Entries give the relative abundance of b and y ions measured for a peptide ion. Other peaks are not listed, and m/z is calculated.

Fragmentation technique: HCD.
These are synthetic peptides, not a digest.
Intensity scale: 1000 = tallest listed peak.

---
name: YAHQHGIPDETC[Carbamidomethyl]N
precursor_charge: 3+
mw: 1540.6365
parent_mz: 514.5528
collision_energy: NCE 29
data:
  133.06: 788  # y1
  293.09: 255  # y2
  347.66: 81  # b6(2+)
  404.20: 229  # b7(2+)
  510.24: 310  # b9(2+)
  574.76: 519  # b10(2+)
  625.28: 169  # b11(2+)
  637.28: 85  # b5
  694.31: 150  # b6
  807.39: 1000  # b7

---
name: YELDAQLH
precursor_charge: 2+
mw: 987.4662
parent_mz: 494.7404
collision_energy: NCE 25
data:
  156.08: 98  # y1
  269.16: 75  # y2
  292.15: 4  # y5(2+)
  293.11: 731  # b2
  348.69: 36  # y6(2+)
  397.22: 35  # y3
  406.20: 45  # b3
  413.21: 5  # y7(2+)
  468.26: 140  # y4
  521.22: 20  # b4
  583.28: 313  # y5
  592.26: 6  # b5
  696.37: 1000  # y6
  720.32: 8  # b6
  825.41: 176  # y7
  833.40: 5  # b7

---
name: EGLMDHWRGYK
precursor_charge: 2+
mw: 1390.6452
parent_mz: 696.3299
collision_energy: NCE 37
data:
  147.11: 206  # y1
  187.07: 679  # b2
  300.16: 315  # b3
  310.18: 67  # y2
  355.19: 26  # y5(2+)
  367.20: 126  # y3
  423.72: 424  # y6(2+)
  481.24: 111  # y7(2+)
  523.30: 231  # y4
  541.75: 42  # b9(2+)
  546.22: 26  # b5
  546.76: 178  # y8(2+)
  603.30: 81  # y9(2+)
  623.28: 176  # b10(2+)
  631.81: 108  # y10(2+)
  683.28: 103  # b6
  709.38: 662  # y5
  846.44: 1000  # y6
  869.36: 22  # b7
  961.46: 555  # y7
  1025.46: 21  # b8
  1082.48: 25  # b9
  1092.50: 398  # y8
  1205.59: 42  # y9
  1262.61: 25  # y10

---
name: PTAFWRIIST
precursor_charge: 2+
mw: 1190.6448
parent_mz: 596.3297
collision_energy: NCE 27
data:
  120.07: 181  # y1
  199.11: 965  # b2
  207.10: 570  # y2
  270.14: 428  # b3
  320.18: 49  # y3
  380.20: 242  # b6(2+)
  417.21: 198  # b4
  433.27: 17  # y4
  436.74: 759  # b7(2+)
  461.76: 31  # y7(2+)
  493.28: 800  # b8(2+)
  497.28: 9  # y8(2+)
  536.80: 459  # b9(2+)
  547.80: 13  # y9(2+)
  589.37: 226  # y5
  603.29: 42  # b5
  759.39: 77  # b6
  775.45: 478  # y6
  872.48: 206  # b7
  922.51: 476  # y7
  985.56: 290  # b8
  993.55: 1000  # y8
  1072.59: 66  # b9
  1094.60: 592  # y9

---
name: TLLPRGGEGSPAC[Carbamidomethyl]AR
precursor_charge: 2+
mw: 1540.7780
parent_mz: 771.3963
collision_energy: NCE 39
data:
  175.12: 685  # y1
  215.14: 1000  # b2
  574.28: 134  # y5
  607.79: 344  # y12(2+)
  718.33: 438  # y7
  824.46: 128  # b8
  961.42: 735  # y10
  968.52: 459  # b10